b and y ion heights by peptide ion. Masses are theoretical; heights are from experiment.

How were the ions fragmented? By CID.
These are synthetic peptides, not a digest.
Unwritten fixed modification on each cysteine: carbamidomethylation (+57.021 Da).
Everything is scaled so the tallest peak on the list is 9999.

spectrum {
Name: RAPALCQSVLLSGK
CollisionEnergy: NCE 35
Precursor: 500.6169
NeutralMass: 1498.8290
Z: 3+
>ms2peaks
146.09:16 [y3(2+)]
147.11:136 [y1]
204.13:1023 [y2]
228.15:130 [b2]
255.16:1863 [b5(2+)]
259.17:57 [y5(2+)]
291.17:4292 [y3]
308.71:318 [y6(2+)]
325.20:72 [b3]
335.18:9999 [b6(2+)]
352.22:724 [y7(2+)]
396.24:2137 [b4]
399.21:4077 [b7(2+)]
404.25:3330 [y4]
416.25:1903 [y8(2+)]
442.72:6225 [b8(2+)]
492.26:5068 [b9(2+)]
496.27:433 [y9(2+)]
509.32:4187 [b5]
517.33:6611 [y5]
548.80:7328 [b10(2+)]
552.81:724 [y10(2+)]
588.33:41 [y11(2+)]
605.34:7021 [b11(2+)]
616.40:4741 [y6]
648.86:5751 [b12(2+)]
669.35:1365 [b6]
672.37:20 [y13(2+)]
677.37:292 [b13(2+)]
703.43:5248 [y7]
797.41:634 [b7]
831.49:3908 [y8]
884.44:57 [b8]
983.51:133 [b9]
991.52:453 [y9]
1096.59:124 [b10]
}

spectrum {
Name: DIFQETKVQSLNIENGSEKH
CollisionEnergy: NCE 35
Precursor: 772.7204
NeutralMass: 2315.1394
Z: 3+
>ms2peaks
229.12:391 [b2]
279.14:212 [y5(2+)]
284.17:585 [y2]
336.16:242 [y6(2+)]
376.19:527 [b3]
413.21:509 [y3]
431.72:492 [b7(2+)]
457.22:904 [y8(2+)]
481.25:597 [b8(2+)]
500.25:545 [y4]
504.25:513 [b4]
514.24:1627 [y9(2+)]
545.28:1388 [b9(2+)]
557.27:1603 [y5]
588.80:1675 [b10(2+)]
614.30:1765 [y11(2+)]
633.29:1284 [b5]
645.34:1339 [b11(2+)]
671.31:4003 [y6]
678.33:1691 [y12(2+)]
702.36:1226 [b12(2+)]
727.87:2778 [y13(2+)]
734.34:9036 [b6]
758.90:3777 [b13(2+)]
791.91:899 [y14(2+)]
800.35:4931 [y7]
823.43:433 [b14(2+)]
842.44:5947 [y15(2+)]
862.43:1697 [b7]
880.45:1935 [b15(2+)]
906.96:3519 [y16(2+)]
908.96:1145 [b16(2+)]
913.44:2992 [y8]
952.47:813 [b17(2+)]
961.50:3063 [b8]
970.99:4871 [y17(2+)]
1016.99:1451 [b18(2+)]
1027.48:5397 [y9]
1044.52:9999 [y18(2+)]
1081.04:7031 [b19(2+)]
1089.56:2900 [b9]
1101.06:398 [y19(2+)]
1140.56:530 [y10]
1176.59:974 [b10]
1227.60:1074 [y11]
1289.67:877 [b11]
1355.66:222 [y12]
1403.72:525 [b12]
1454.72:172 [y13]
1516.80:374 [b13]
1582.82:19 [y14]
1645.84:235 [b14]
1759.89:13 [b15]
1903.94:73 [b17]
}

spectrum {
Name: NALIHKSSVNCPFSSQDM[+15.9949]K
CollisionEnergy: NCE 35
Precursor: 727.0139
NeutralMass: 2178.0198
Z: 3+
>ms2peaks
269.12:343 [y4(2+)]
275.16:565 [b5(2+)]
294.15:3598 [y2]
299.17:2724 [b3]
339.21:466 [b6(2+)]
356.15:467 [y6(2+)]
409.18:1143 [y3]
412.26:967 [b4]
426.24:341 [b8(2+)]
475.77:622 [b9(2+)]
478.21:1597 [y8(2+)]
532.80:570 [b10(2+)]
537.23:1158 [y4]
549.31:2472 [b5]
558.23:1598 [y9(2+)]
612.81:2636 [b11(2+)]
615.25:1088 [y10(2+)]
624.27:1424 [y5]
661.34:1348 [b12(2+)]
664.78:774 [y11(2+)]
677.41:1255 [b6]
708.30:5063 [y12(2+)]
711.30:3042 [y6]
734.87:400 [b13(2+)]
751.82:541 [y13(2+)]
764.44:880 [b7]
778.39:672 [b14(2+)]
815.86:1233 [y14(2+)]
851.47:984 [b8]
858.37:1456 [y7]
884.39:7480 [y15(2+)]
940.94:7455 [y16(2+)]
943.45:9999 [b17(2+)]
950.54:848 [b9]
955.42:7348 [y8]
997.48:2778 [y17(2+)]
1016.96:640 [b18(2+)]
1033.00:456 [y18(2+)]
1064.58:867 [b10]
1115.45:650 [y9]
1224.62:1027 [b11]
1229.49:285 [y10]
1321.67:28 [b12]
1468.74:30 [b13]
1502.62:125 [y13]
1630.72:19 [y14]
}